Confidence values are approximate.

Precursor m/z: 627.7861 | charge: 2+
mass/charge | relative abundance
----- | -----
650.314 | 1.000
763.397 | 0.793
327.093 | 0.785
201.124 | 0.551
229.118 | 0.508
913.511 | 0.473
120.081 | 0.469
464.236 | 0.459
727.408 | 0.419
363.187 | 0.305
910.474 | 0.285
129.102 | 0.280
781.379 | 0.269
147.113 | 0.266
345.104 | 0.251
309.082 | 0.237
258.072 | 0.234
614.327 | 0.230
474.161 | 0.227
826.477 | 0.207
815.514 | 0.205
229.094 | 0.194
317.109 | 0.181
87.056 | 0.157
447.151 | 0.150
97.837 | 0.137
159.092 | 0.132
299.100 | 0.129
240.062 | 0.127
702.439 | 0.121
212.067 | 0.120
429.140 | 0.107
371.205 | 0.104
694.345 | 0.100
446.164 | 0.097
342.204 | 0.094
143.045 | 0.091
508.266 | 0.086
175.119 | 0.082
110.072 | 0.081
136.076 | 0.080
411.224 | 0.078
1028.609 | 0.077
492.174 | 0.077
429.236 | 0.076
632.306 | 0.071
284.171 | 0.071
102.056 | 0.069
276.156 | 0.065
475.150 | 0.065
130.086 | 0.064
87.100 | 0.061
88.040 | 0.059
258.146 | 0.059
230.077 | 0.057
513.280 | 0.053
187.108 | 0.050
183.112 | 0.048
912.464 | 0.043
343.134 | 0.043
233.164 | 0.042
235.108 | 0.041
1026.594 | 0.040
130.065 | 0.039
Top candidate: [+27.9949]-DNSFIWTSEK [strong, 85%]
Mods: formylation on the N-terminus
Formula: C56H79N13O20
Theoretical neutral mass: 1253.5564 Da
Error: +1.0 ppm
Order taken from the database: D1-N2
Assignments:
imm N 87.06
imm D 88.04
imm E 102.06
imm F 120.08
y_1-18 129.10
y_1-17 130.09
y_1 147.11
imm W 159.09
a_2 230.08
internal-SF 235.11
b_2-18 240.06
b_2 258.07
y_2-18 258.15
y_2 276.16
a_3 317.11
b_3-18 327.09
b_3 345.10
y_3 363.19
y_4 464.24
b_4-18 474.16
b_4-17 475.15
b_4 492.17
y_5-18 632.31
y_5 650.31
y_6 763.40
y_7 910.47

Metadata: The sample was prepared from Flavobacterium johnsoniae. Sample conditions: strain: CJ1827 (streptomycin-resistant derivative of ATCC 17061); material: cell lysate; medium: Casitone Yeast Extract (CYE); extract: anti-GFP co-immunoprecipitation after DSSO cross-linking. Protease used: trypsin. Tandem mass spectra were obtained on Q Exactive Plus. Fragments with a clear isotope pattern were recalculated as singly charged ions.